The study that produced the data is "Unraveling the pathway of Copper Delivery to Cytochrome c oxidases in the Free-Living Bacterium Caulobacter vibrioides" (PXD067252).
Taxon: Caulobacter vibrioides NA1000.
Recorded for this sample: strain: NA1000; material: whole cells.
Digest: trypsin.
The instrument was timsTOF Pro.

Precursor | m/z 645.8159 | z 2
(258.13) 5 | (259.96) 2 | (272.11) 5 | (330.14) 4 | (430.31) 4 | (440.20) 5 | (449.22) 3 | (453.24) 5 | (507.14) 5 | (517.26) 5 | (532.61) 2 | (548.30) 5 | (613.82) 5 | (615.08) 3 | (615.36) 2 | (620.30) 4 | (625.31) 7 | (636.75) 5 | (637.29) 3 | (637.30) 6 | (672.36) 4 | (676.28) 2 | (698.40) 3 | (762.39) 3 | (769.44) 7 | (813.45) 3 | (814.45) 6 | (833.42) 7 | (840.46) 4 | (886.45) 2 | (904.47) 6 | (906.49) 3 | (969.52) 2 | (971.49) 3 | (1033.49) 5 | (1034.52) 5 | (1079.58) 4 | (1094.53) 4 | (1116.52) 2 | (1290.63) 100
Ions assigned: 615.36 -> y5; 762.39 -> y6; 833.42 -> y7; 904.47 -> y8; 1033.49 -> y9; 517.26 -> y9++; 258.13 -> b2; 676.28 -> b6; 769.44 -> y7-CH4SO; 886.45 -> y8-H2O; 969.52 -> y9-CH4SO; 440.20 -> b4-H2O; 613.82 -> p-CH4SO++; 637.30 -> p-NH3++; 1290.63 -> p
Candidate sequences: {"AWEAAM(ox)RPNTK": "99%"}
PTMs: oxidation on M6 | Molecular formula: C55H87N17O17S | Cleavages seen: 5 of 10 | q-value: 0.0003 | Precursor neutral mass: 1289.617 Da | Residues whose order the peaks leave open: A1-W2, R7-K11